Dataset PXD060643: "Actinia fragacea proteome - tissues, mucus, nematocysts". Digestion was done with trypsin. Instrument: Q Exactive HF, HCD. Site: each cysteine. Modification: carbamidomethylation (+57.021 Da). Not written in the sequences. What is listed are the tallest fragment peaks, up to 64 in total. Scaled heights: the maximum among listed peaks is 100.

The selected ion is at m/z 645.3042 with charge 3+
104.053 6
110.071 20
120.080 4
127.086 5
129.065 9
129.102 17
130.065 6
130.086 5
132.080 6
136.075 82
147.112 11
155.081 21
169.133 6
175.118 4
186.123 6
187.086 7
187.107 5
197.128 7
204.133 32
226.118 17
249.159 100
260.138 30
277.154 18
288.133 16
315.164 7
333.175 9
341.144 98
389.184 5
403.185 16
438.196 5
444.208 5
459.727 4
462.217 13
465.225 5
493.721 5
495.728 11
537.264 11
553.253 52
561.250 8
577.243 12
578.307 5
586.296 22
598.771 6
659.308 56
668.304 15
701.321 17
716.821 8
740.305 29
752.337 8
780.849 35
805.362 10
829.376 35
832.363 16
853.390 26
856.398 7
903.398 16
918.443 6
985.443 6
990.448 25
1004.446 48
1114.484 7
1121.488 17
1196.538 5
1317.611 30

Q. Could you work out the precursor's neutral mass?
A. 1932.891 Da, the result of (m/z minus 1.00728) times 3.

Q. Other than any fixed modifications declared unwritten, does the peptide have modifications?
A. No modifications to list.

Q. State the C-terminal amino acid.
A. K, that is, lysine.

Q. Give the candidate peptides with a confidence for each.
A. {"YIPGADPVMHLYDEEGK": "99%"}

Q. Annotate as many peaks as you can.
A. y(1) at 147.11, y(2) at 204.13, y(3) at 333.18, y(4) at 462.22, y(5) at 577.24, y(6) at 740.31, y(7) at 853.39, y(8) at 990.45, y(8)^2 at 495.73, y(9) at 1121.49, y(9)^2 at 561.25, y(11) at 1317.61, y(11)^2 at 659.31, y(12)^2 at 716.82, y(13)^2 at 752.34, y(14)^2 at 780.85, y(15)^2 at 829.38, y(15)^3 at 553.25, b(2) at 277.15, y(1)-H2O at 129.10, y(1)-NH3 at 130.09, y(2)-H2O at 186.12, y(2)-NH3 at 187.11, y(3)-H2O at 315.16, y(4)-H2O at 444.21, a(2) at 249.16, internal-PG-CO at 127.09, internal-GA at 129.07, internal-PG at 155.08, internal-PV-CO at 169.13, internal-PV at 197.13, internal-PGA at 226.12, internal-PGAD at 341.14, internal-PGADP at 438.20, internal-PVMH at 465.23, internal-PGADPV at 537.26, internal-PVMHL at 578.31, imm. M at 104.05, imm. H at 110.07, imm. Y at 136.08